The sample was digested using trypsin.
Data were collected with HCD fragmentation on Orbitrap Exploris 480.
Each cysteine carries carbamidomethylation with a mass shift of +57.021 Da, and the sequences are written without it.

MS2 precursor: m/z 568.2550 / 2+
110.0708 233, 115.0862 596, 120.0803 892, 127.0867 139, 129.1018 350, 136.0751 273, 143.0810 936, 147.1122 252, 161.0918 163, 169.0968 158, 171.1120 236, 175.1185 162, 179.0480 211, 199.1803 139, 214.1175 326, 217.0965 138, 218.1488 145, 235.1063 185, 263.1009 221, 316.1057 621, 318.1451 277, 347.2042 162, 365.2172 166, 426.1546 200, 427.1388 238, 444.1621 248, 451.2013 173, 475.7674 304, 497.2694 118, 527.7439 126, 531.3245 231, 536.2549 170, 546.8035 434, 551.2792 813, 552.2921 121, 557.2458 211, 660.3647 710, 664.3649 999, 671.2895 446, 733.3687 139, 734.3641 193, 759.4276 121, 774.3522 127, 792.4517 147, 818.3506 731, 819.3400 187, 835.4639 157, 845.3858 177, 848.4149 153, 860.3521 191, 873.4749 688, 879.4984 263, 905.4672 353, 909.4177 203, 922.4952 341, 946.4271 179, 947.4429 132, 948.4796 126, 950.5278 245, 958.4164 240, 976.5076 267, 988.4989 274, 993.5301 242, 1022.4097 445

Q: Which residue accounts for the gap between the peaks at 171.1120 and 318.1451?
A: Here the gap is 147.0331, a match for methionine (M) with oxidation with its residue mass of 147.0354.

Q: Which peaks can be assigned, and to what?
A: 120.0803 [immonium F], 818.3506 [y6], 316.1057 [y2], 671.2895 [y5], 1022.4097 [y8], 318.1451 [b3], 444.1621 [y3], 958.4164 [y8-CH4SO], 427.1388 [y3-NH3], 171.1120 [b2], 110.0708 [immonium H], 557.2458 [y4], 179.0480 [y1], 426.1546 [y3-H2O], 536.2549 [precursor-CH4SO^2]

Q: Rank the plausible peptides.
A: LGM(ox)FNIQHC
Probability correct: 0.99
Could also be: -

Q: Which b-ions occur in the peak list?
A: b2 and b3.

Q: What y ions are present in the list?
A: y1, y2, y3, y4, y5, y6 and y8.